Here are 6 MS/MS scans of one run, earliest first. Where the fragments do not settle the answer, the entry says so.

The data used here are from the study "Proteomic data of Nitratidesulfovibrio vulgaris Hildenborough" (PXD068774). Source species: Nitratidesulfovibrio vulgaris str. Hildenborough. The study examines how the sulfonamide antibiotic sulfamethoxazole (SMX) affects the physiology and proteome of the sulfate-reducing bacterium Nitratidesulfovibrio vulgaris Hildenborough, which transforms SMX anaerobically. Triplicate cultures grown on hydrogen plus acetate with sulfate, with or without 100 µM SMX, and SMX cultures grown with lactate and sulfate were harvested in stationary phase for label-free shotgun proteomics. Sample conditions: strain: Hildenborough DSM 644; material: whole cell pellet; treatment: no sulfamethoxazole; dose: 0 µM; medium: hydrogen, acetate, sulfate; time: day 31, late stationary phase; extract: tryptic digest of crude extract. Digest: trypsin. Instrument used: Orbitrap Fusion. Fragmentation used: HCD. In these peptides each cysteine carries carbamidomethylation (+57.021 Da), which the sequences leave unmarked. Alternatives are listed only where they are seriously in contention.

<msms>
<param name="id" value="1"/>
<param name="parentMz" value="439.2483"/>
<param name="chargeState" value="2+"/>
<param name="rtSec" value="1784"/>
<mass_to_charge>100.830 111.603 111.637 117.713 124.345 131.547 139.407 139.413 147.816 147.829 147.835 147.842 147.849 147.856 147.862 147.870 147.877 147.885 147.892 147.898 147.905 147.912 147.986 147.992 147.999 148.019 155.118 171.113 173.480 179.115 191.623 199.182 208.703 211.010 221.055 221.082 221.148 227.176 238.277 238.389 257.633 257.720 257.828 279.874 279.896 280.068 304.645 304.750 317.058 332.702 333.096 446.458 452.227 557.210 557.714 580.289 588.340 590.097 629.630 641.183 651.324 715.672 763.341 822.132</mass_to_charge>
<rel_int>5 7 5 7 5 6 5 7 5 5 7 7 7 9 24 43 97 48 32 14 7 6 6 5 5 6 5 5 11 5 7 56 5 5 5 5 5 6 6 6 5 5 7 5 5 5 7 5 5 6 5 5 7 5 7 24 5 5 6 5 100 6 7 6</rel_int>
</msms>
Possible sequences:
* IIAGAYGGR (good, 90%)
From protein: Methyltransferase, putative (DVU_1531, Q72BV3)
Fragment assignments: 452.227 = y4, 580.289 = y6, 651.324 = y7, 227.176 = b2, 199.182 = a2

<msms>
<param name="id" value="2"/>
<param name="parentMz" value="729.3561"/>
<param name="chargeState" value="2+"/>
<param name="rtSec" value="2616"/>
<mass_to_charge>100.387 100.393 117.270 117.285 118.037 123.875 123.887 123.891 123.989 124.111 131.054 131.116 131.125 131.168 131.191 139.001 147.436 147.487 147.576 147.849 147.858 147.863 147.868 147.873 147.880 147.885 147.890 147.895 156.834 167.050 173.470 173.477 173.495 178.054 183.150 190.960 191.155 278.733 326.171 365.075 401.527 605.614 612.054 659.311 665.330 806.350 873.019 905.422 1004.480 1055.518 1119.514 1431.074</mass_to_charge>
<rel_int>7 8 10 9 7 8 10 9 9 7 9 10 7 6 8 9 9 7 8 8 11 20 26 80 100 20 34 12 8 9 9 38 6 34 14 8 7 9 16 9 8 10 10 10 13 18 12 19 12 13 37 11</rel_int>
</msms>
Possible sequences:
* GAPLDVVM(ox)SPGAGDR (good, 90%)
From protein: Uncharacterized protein (DVU_2105, Q72A92)
Fragment assignments: 659.311 = y7, 806.350 = y8, 905.422 = y9, 1004.480 = y10, 1119.514 = y11, 665.330 = y13^2+, 1055.518 = y11-CH4SO

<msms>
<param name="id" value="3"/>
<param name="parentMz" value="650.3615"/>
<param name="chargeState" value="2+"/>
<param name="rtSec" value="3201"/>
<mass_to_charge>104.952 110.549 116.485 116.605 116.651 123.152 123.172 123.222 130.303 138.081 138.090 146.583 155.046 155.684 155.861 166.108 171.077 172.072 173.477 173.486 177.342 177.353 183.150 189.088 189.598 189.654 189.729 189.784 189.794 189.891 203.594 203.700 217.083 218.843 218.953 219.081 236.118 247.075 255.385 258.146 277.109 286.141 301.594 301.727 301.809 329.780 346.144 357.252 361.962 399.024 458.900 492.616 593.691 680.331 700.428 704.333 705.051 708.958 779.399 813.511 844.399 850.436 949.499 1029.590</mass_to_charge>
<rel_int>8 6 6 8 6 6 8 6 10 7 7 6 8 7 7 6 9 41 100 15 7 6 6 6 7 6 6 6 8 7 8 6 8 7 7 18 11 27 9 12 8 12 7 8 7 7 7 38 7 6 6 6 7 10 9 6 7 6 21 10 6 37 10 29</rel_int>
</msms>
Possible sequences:
* GNVDTIELTPIK (good, 90%)
From protein: Oligopeptide/dipeptide ABC transporter, periplasmic oligopeptide/dipeptide-binding protein (DVU_0169, Q72FP4)
Fragment assignments: 357.252 = y3, 700.428 = y6, 813.511 = y7, 1029.590 = y9, 172.072 = b2, 155.046 = b2-NH3

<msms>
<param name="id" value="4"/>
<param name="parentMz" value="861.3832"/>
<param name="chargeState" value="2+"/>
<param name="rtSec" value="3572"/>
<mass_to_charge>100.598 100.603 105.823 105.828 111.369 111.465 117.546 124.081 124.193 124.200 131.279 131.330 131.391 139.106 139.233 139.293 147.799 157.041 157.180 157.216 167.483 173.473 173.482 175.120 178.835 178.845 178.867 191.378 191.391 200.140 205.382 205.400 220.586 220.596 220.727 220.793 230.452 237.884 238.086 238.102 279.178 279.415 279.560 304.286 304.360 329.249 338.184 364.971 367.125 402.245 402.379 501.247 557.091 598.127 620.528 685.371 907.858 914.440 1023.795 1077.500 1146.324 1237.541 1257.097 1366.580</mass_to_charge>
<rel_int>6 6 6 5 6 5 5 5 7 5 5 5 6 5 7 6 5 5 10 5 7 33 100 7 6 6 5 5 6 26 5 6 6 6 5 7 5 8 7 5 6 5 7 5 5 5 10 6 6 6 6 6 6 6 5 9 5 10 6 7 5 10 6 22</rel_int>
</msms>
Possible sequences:
* NLQECYNDALYYR (firm, 99%)
From protein: Arginine decarboxylase (speA, Q72F01)
Fragment assignments: 175.120 = y1, 338.184 = y2, 501.247 = y3, 685.371 = y5, 914.440 = y7, 1077.500 = y8, 1237.541 = y9, 1366.580 = y10, 200.140 = a2

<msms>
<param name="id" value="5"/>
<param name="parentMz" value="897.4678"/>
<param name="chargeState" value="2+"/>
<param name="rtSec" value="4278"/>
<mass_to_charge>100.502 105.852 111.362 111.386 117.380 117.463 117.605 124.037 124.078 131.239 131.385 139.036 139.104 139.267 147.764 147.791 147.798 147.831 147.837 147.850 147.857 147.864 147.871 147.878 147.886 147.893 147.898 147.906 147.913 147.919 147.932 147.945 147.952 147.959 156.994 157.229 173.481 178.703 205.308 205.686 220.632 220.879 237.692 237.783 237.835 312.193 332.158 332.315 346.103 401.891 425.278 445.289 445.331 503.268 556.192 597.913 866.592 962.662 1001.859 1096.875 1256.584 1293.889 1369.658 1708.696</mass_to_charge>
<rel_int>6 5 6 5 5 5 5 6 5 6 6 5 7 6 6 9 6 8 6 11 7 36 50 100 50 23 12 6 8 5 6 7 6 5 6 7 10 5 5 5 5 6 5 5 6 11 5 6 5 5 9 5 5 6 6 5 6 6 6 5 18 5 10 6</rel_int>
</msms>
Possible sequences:
* TPLIISGASEESTGLYR (tentative, 60%)
* anything else (tentative, 40%)
Fragment assignments: 1256.584 = y12, 1369.658 = y13, 312.193 = b3, 425.278 = b4

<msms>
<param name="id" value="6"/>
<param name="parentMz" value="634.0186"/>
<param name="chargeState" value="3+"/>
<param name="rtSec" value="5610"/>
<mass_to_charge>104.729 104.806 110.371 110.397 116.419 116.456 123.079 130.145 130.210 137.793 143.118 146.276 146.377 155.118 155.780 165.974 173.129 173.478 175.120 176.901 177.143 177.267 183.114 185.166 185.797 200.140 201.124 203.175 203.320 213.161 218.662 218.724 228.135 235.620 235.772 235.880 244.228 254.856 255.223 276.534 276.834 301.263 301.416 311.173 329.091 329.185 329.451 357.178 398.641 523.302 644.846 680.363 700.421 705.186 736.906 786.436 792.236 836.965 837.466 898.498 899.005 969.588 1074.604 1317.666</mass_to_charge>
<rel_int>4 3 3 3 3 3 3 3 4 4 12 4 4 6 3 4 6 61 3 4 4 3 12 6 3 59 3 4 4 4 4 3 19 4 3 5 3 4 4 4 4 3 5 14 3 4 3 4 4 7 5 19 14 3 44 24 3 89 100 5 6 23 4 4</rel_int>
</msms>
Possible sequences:
* NITVIANETRPFLQGAR (good, 90%)
From protein: Methylthioribose-1-phosphate isomerase (mtnA, Q72FX9)
Fragment assignments: 175.120 = y1, 523.302 = y9^2+, 644.846 = y11^2+, 680.363 = y12^2+, 736.906 = y13^2+, 786.436 = y14^2+, 836.965 = y15^2+, 228.135 = b2, 329.185 = b3, 311.173 = b3-H2O, 200.140 = a2, 173.129 = int(TV-CO), 183.114 = int(TV-H2O), 185.166 = int(VI-CO), 201.124 = int(TV), 213.161 = int(VI), 837.466 = y15^2+ isotope